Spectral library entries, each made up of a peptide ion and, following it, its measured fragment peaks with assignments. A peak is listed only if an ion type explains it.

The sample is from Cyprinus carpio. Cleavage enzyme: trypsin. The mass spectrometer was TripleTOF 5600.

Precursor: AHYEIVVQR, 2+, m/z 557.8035
181.1092	9	a2
209.1031	23	b2
372.1656	27	b3
614.4020	14	y5
743.4350	27	y6
888.5067	9	y7-H2O
906.5016	100	y7
940.4908	13	b8
Probability: 98%